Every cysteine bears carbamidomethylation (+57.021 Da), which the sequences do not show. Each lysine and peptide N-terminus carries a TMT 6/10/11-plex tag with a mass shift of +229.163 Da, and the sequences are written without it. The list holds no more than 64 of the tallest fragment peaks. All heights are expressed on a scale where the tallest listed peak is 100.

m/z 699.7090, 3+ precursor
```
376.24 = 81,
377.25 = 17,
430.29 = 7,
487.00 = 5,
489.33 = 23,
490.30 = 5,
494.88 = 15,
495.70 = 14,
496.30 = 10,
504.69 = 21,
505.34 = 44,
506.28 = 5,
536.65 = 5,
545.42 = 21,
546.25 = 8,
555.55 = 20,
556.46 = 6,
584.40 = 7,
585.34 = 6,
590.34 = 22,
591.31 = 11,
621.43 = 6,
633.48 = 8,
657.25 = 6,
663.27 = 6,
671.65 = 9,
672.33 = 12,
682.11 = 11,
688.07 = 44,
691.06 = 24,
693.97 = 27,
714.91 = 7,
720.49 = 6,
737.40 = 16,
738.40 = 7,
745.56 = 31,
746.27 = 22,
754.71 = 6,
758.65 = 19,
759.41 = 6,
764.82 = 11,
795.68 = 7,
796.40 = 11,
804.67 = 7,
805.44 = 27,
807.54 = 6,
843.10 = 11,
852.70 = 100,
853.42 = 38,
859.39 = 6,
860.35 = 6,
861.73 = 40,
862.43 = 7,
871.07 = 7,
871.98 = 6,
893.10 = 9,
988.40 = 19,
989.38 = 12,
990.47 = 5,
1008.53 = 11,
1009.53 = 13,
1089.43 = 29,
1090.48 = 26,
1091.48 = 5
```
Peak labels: 376.24 [y1+]; 489.33 [y2+]; 590.34 [y3+]; 737.40 [y4+]; 1008.53 [y7+]; 504.69 [y7++]; 555.55 [y8++]; 746.27 [b5+]; 859.39 [b6+]; 988.40 [b7+]; 494.88 [b7++]; 1089.43 [b8+]; 545.42 [b8++]; 861.73 [b14++]; 745.56 [b12-H2O++]; 852.70 [b14-H2O++]; 693.97 [p-H2O+++]; 377.25 [y1+ iso1]; 490.30 [y2+ iso1]; 591.31 [y3+ iso1]; 738.40 [y4+ iso1]; 989.38 [b7+ iso1]
Candidate sequences: {"DTGENLETPSSFTIK": 0.99}
Mods: only the fixed ones; Calculated monoisotopic mass: 2096.1043 Da; Mass error: +0.4 ppm; Explained intensity: 53%; Bonds covered: 8 of 14; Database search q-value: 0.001; Species: Homo sapiens; Residues the ladder does not order: D1-N5, P9-S11

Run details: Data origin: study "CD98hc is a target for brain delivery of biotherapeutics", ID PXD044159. The sample analysed here came from Homo sapiens. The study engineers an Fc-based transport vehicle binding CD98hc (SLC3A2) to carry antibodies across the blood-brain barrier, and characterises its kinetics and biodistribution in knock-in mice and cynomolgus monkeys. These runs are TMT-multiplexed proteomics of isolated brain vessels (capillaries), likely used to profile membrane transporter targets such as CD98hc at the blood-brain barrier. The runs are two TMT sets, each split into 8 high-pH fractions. Enzymatic digestion was performed using trypsin. The instrument in this experiment was Orbitrap Fusion; ions were fragmented by CID. Fragment m/z values are accurate only to about 0.5.